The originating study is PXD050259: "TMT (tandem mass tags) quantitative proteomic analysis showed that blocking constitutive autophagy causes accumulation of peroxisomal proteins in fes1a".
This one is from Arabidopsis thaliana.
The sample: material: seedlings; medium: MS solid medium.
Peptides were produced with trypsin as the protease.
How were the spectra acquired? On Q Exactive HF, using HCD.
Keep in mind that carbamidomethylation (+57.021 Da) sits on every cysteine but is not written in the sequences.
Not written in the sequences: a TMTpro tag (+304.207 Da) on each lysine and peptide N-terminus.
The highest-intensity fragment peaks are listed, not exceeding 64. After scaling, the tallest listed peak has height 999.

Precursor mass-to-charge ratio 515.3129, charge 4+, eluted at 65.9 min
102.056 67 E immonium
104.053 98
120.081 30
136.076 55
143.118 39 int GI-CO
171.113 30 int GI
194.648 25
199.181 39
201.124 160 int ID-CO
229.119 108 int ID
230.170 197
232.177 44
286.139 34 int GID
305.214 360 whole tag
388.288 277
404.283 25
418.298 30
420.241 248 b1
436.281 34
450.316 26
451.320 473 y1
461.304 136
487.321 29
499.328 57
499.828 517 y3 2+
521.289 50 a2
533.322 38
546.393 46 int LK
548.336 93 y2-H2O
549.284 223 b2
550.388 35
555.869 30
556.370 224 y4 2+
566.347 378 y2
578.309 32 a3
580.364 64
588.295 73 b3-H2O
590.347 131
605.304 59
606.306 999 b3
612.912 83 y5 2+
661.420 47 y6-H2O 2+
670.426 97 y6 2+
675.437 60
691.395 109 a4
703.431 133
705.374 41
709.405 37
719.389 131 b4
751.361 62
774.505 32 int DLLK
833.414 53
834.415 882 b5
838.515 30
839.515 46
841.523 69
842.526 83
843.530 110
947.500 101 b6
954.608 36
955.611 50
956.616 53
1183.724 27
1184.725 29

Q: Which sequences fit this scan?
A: DEGIDLLKDK [very strong]